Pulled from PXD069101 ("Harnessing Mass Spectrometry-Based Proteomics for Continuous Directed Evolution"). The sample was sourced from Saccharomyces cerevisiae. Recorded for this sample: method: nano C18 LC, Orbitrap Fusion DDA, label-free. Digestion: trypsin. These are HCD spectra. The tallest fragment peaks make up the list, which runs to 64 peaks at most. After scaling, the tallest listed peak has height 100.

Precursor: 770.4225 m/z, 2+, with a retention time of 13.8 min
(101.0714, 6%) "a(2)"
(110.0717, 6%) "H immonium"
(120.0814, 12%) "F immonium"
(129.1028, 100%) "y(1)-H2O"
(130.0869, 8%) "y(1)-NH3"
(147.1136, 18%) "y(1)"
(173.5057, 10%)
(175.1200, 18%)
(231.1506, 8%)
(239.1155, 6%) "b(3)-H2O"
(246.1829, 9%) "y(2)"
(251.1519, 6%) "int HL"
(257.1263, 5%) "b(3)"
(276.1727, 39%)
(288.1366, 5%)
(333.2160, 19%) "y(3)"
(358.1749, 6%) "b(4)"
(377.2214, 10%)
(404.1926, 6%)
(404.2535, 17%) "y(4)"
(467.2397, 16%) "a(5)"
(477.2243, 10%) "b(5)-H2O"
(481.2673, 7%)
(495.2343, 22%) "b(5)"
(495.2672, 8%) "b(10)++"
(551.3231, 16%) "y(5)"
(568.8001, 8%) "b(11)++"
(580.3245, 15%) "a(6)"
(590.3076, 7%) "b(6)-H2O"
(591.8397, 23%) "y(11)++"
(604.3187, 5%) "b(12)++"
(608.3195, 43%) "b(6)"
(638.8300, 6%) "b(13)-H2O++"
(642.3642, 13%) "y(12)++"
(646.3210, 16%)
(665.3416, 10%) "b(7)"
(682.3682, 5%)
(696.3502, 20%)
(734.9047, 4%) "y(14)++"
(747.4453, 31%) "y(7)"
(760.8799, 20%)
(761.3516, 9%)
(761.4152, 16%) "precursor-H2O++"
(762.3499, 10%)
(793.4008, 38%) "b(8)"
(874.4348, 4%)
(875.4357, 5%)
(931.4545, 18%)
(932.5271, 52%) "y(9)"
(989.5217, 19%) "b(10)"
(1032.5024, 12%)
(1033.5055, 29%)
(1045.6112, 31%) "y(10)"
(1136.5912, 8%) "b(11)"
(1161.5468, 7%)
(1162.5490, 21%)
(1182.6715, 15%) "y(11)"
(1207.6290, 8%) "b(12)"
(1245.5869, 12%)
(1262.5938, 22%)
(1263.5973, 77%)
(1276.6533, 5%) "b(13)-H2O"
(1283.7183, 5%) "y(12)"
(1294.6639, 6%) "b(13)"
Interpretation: AGQTHLGQPVFASVK
Confidence: 99%
PTMs: none
Chemical formula: C69H110N20O20
Calculated mass: 1538.8205 Da
Share of listed intensity explained: 63%
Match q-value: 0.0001
Protein: Succinate--CoA ligase [ADP-forming] subunit alpha, mitochondrial (LSC1, P53598)
Location: 72-86
Observed mass: 1538.830 Da
Order not shown by the fragments: G2-Q3, P9-V10